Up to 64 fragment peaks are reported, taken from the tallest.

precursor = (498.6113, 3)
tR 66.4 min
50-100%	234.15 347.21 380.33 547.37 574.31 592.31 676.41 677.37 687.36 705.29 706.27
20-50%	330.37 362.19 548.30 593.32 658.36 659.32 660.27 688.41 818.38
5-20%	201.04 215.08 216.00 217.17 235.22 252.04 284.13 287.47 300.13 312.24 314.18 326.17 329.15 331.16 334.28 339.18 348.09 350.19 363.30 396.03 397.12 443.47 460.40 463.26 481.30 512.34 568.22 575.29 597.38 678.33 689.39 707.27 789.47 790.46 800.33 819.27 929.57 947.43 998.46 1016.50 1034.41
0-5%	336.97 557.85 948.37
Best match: ELHPDILESIISK (prob. 0.99)
Modified residues: none
Molecular formula: C67H112N16O22
Calculated monoisotopic mass: 1492.8137 Da
Precursor mass error: -1.1 ppm
Matched intensity: 58%
Precursor neutral mass: 1492.812 Da
Residues the ladder does not order: E1-H3, P4-D5, S12-K13
Peak assignments: 705.29 = b6 | 687.36 = b6-18 | 676.41 = y6 | 380.33 = b3 | 234.15 = y2 | 547.37 = y5 | 347.21 = y3 | 574.31 = b10^2 or b5-18 | 592.31 = b5 | 362.19 = b3-18 | 818.38 = b7 | 658.36 = y6-18 | 593.32 = b5+i | 688.41 = b6-18+i | 789.47 = y7 | 460.40 = y4 | 215.08 = a2 | 1016.50 = b9-18 | 819.27 = b7+i | 947.43 = b8 | 1034.41 = b9 | 339.18 = y6^2 | 329.15 = y3-18 | 557.85 = y10^2 | 948.37 = b8+i

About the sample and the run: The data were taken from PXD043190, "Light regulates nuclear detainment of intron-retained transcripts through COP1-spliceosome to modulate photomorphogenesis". The biological source of the sample is Arabidopsis thaliana. For digestion, trypsin was used. Peptides were fragmented with HCD and the spectra were recorded on Orbitrap Fusion. Fragments were measured at unit resolution, so match them within 0.5 m/z.